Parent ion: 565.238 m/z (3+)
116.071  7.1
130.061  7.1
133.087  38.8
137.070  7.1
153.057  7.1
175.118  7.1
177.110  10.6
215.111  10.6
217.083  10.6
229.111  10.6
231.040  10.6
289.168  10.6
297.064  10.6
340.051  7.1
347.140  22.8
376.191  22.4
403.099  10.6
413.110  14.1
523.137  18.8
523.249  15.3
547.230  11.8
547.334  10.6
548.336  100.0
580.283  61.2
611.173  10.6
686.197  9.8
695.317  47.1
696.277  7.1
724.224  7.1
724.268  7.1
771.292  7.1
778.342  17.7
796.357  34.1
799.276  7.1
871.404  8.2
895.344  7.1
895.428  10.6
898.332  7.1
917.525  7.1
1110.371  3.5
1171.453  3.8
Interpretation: NC[Glutathione]YIVTDGFSGGR (85%)
Mods: glutathionylation on C2; Chemical formula: C69H104N20O26S2; Calculated mass: 1692.6872 Da; Intensity explained: 46%; Bonds covered: 10 of 12; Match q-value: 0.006; Observed mass: 1692.692 Da; Stretches of unproven order: N1-C2
Peak assignments:
175.118  y1
215.111  y2-NH3
217.083  int TD
289.168  y3
376.191  y4
523.137  b2
523.249  y5
580.283  y6
686.197  b3
695.317  y7
778.342  y8-H2O
796.357  y8
799.276  b4
895.428  y9
898.332  b5
1171.453  b8

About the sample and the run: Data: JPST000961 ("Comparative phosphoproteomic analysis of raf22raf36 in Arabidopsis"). The sample was obtained from Arabidopsis thaliana. The proteins were cleaved with trypsin. For these measurements the instrument was TripleTOF 5600.